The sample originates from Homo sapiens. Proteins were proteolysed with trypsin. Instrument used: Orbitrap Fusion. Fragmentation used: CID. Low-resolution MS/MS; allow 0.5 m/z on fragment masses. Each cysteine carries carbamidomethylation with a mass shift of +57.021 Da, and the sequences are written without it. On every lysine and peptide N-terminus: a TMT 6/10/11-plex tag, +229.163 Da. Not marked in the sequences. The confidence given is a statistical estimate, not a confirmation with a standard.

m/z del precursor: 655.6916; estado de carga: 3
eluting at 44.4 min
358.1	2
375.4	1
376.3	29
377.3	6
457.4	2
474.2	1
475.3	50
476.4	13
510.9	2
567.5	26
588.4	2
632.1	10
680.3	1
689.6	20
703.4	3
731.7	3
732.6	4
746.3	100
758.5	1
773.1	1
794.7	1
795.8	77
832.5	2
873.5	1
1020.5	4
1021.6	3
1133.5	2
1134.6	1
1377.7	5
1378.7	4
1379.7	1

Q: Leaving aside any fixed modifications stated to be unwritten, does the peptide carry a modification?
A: No, none.

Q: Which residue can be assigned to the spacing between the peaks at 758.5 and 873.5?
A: Difference 115.0, in line with aspartate (D) (residue mass 115.0).

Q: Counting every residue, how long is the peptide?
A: Its length is 13 residues.

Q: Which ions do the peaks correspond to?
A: 376.3 [y1]; 377.3 [y1 13C]; 457.4 [y2-H2O]; 475.3 [y2]; 476.4 [y2 13C]; 510.9 [b7^2]; 567.5 [b8^2]; 588.4 [y3]; 632.1 [b9^2]; 689.6 [b10^2]; 703.4 [y4]; 746.3 [b11^2]; 758.5 [b5]; 795.8 [b12^2]; 832.5 [y5]; 873.5 [b6]; 1020.5 [b7]; 1021.6 [b7 13C]; 1133.5 [b8]; 1134.6 [b8 13C]; 1377.7 [b10]; 1378.7 [b10 13C]

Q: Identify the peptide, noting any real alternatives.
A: PSNTEDFIEDIVK
P(correct): 99%
Competing matches: none

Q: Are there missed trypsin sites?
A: No missed sites.

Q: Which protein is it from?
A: ATP-dependent DNA helicase Q1 (RECQL, P46063), residues 294 to 306.